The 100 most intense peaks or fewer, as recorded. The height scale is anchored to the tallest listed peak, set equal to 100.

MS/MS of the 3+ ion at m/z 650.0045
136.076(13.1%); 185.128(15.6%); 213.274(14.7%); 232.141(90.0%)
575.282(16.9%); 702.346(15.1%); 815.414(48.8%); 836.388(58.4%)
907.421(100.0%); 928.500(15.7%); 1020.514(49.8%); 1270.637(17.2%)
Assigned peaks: 232.141 [y2 +GR] | 575.282 [y5 +EVD] | 836.388 [y8 +GGF] | 907.421 [y9 +A] | 1020.514 [y10 +L] | 1270.637 [y12 +HL] | 815.414 [b8] | 928.500 [b9 +L] | 185.128 [int(AI)]
Rank 1: AAIGEHVHLLAGGFEVDGR (probable)
Elemental formula: C86H134N26O26
Share of listed intensity explained: 91%
Backbone bonds with an ion: 7 of 18
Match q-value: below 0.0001
Precursor neutral mass: 1946.992 Da
Residues the ladder does not order: A1-V7, G12-F14, E15-D17, G18-R19

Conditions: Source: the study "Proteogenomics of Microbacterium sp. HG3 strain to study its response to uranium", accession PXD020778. The sample was obtained from Microbacterium sp. Conditions of this sample: strain: HG3. Cleaved with trypsin. Instrument used: Q Exactive HF.